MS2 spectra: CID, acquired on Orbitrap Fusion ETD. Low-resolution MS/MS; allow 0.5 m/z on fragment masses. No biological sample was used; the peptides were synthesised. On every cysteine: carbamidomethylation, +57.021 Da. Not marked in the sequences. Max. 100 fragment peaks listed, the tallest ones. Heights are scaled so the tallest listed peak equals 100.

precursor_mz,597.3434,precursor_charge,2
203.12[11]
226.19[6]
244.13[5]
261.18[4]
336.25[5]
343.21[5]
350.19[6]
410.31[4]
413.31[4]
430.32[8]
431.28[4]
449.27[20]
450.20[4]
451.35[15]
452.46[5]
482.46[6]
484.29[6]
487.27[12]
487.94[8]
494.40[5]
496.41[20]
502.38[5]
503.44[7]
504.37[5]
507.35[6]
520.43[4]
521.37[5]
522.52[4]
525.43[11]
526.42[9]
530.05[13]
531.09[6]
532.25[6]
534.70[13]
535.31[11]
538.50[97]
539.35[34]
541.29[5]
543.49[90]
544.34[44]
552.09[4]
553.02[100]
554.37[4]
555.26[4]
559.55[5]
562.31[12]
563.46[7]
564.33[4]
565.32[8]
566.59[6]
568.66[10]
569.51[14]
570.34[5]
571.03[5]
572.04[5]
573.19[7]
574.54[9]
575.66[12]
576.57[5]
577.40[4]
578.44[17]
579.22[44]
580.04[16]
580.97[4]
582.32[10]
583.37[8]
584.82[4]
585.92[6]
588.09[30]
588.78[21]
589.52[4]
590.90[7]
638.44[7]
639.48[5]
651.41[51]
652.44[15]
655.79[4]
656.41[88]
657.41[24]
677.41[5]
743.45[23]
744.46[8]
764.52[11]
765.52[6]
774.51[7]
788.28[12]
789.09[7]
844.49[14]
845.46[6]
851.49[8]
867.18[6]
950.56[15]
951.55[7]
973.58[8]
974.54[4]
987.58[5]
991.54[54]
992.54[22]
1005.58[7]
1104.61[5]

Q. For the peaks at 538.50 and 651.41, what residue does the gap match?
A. With a residue mass of 113.08, leucine or isoleucine (L/I) matches the gap of 112.91.

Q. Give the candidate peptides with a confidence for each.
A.
#1 DKVSILSTFLA [confident]

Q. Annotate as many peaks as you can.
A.
553.02  b10^2+
538.50  y5
543.49  b5
656.41  b6
991.54  b9
651.41  y6
544.34  b5 isotope
539.35  y5 isotope
657.41  b6 isotope
743.45  b7
992.54  b9 isotope
496.41  b9^2+
950.56  y9
451.35  y4
652.44  y6 isotope
844.49  b8
203.12  y2
764.52  y7
851.49  y8
430.32  b4
744.46  b7 isotope
973.58  b9-H2O
951.55  y9 isotope
638.44  b6-H2O
845.46  b8 isotope
226.19  b2-H2O
350.19  y3
765.52  y7 isotope
244.13  b2
452.46  y4 isotope
343.21  b3
1104.61  b10
413.31  b4-NH3

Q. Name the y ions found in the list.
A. y2, y3, y4, y5, y6, y7, y8 and y9.

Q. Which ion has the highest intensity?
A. The identity of the m/z 553.02 peak is b10^2+: the first 10 residues (DKVSILSTFL), charge 2+.